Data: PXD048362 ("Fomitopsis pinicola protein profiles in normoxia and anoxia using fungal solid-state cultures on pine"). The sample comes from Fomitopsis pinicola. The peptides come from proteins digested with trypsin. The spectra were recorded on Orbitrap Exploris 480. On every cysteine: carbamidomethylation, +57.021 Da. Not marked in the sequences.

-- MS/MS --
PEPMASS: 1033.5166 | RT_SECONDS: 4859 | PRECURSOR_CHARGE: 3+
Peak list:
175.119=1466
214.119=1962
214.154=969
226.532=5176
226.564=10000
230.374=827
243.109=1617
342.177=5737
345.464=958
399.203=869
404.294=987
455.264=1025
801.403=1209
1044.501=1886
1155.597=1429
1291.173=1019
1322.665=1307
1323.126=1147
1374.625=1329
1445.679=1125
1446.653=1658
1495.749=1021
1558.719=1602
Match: VNQIGTISESIQAAQLAQSDGWGVM(+15.99)VSHR
ID confidence: 0.90
Not ruled out: none
Modifications: oxidation on M25 | Theoretical neutral mass: 3097.5251 Da | Error: +0.9 ppm | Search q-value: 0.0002 | Order not fixed by the main ion series: V1-N2, G5-Q15, Q18-D20, G21-W22, G23-V26, S27-H28
Annotation:
m/z 175.12: y1
m/z 399.20: y3
m/z 801.40: y7
m/z 1044.50: y9
m/z 1374.63: y12
m/z 1445.68: y13
m/z 1558.72: y14
m/z 1322.67: y25 2+
m/z 214.12: b2
m/z 342.18: b3
m/z 455.26: b4
m/z 243.11: NQ internal